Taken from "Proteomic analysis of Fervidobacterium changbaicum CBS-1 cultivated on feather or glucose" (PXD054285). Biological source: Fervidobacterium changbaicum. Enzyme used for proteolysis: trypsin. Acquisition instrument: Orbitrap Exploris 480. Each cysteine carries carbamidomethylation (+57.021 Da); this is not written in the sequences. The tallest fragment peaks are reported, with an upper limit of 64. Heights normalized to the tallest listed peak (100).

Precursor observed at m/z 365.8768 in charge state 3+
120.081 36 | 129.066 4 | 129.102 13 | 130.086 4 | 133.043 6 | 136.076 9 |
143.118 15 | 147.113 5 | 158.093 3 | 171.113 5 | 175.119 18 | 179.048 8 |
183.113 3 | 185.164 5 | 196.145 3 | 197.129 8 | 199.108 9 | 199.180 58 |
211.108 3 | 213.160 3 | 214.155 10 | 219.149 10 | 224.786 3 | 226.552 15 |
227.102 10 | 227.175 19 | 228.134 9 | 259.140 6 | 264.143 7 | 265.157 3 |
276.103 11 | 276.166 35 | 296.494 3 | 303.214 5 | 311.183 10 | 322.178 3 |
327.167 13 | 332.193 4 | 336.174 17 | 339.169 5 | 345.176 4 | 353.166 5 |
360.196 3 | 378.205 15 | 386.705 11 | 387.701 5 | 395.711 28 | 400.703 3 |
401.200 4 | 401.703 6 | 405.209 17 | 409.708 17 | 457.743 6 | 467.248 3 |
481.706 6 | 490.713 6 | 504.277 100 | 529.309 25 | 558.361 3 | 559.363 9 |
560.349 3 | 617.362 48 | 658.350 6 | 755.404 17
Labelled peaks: y1 175.119, y2 303.214, y4 529.309, y4++ 265.157, y5 658.350, y6 755.404, y6++ 378.205, b2 228.134, y1-NH3 158.093, b2-NH3 211.108
Candidates:
1. VQIPEPEKR: 0.90
Modifications: none
Molecular formula: C48H82N14O15
Precursor mass error: +0.1 ppm
Share of listed intensity explained: 14%
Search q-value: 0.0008
Protein match: ABC transporter ATP-binding protein (CBS1_06665, A0ABX5QSK8)
Organism: Fervidobacterium changbaicum